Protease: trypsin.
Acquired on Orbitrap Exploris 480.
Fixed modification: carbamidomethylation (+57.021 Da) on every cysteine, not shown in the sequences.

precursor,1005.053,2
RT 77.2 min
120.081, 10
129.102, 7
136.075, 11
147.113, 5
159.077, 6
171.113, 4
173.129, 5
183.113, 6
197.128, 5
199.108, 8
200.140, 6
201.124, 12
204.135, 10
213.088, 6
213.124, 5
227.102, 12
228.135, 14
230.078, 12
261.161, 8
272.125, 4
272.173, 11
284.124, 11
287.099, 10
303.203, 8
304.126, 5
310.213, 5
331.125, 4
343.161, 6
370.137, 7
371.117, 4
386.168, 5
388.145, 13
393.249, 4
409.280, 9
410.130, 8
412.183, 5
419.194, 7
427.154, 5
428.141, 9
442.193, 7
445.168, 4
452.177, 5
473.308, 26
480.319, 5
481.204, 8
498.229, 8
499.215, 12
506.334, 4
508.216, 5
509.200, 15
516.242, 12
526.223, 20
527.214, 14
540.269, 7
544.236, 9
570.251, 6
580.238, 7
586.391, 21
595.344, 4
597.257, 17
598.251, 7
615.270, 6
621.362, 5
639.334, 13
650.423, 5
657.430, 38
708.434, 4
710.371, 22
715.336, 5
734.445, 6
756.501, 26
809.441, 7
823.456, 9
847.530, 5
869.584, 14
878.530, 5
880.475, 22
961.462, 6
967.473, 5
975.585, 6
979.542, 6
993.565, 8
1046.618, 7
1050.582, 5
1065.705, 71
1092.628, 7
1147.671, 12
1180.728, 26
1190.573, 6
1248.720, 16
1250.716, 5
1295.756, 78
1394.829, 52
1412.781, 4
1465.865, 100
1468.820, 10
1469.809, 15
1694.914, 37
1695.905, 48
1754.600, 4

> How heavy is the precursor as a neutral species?
From (m/z − 1.00728) × 2 we get 2008.091 Da.

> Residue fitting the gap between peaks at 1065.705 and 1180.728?
The gap is 115.023, which matches aspartate (D), residue mass 115.027.

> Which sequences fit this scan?
* GTNDGVAVDDPVIVALGLVGK	secure, 99%

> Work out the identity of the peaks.
147.11 y1; 204.14 y2; 303.20 y3; 473.31 y5; 586.39 y6; 657.43 y7; 756.50 y8; 869.58 y9; 1065.71 y11; 1180.73 y12; 1295.76 y13; 1394.83 y14; 1465.87 y15; 159.08 b2; 388.15 b4; 445.17 b5; 544.24 b6; 615.27 b7; 129.10 y1-H2O; 370.14 b4-H2O; 371.12 b4-NH3; 427.15 b5-H2O; 428.14 b5-NH3; 526.22 b6-H2O; 527.21 b6-NH3; 597.26 b7-H2O; 598.25 b7-NH3; 516.24 a6; 171.11 internal VA; 197.13 internal PV; 213.09 internal DP; 228.14 internal GVA; 230.08 internal ND; 272.13 internal DGV; 287.10 internal NDG; 310.21 internal PVI; 331.13 internal TND; 343.16 internal DGVA; 386.17 internal NDGV; 409.28 internal PVIV; 480.32 internal PVIVA

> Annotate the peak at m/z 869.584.
The signal at m/z 869.584 is annotated y9: the last 9 residues (IVALGLVGK), charge 1+.